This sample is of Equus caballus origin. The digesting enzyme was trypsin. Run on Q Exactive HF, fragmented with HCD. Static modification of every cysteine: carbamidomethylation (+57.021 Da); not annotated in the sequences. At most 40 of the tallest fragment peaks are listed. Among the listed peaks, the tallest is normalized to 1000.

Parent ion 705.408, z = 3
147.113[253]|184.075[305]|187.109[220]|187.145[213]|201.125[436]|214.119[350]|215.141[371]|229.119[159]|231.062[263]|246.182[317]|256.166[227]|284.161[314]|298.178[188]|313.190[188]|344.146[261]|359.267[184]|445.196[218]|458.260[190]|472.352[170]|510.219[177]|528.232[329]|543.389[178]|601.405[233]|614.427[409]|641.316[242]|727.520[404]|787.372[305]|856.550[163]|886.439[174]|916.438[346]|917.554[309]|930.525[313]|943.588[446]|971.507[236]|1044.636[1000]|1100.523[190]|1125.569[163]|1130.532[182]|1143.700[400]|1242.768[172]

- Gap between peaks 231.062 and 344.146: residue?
  The separation is 113.084, consistent with leucine or isoleucine (L/I) at residue mass 113.084.

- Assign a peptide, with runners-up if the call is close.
  DDITTIVNVVTSEIAALLVK - very high, 99%

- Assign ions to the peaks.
  y1 (147.11), y2 (246.18), y3 (359.27), y4 (472.35), y5 (543.39), y6 (614.43), y8 (856.55), y9 (943.59), y10 (1044.64), y11 (1143.70), y12 (1242.77), b2 (231.06), b3 (344.15), b4 (445.20), b9 (971.51), b5-H2O (528.23), b6-H2O (641.32), internal IT-CO (187.15), internal VT (201.13), internal VN (214.12), internal IT (215.14), internal DI (229.12), internal IAA (256.17), internal VNV (313.19)

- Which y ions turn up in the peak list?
  y1, y2, y3, y4, y5, y6, y8, y9, y10, y11 and y12.

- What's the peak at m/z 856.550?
  At m/z 856.550 the ion is y8, which denotes the last 8 residues (EIAALLVK), charge 1+.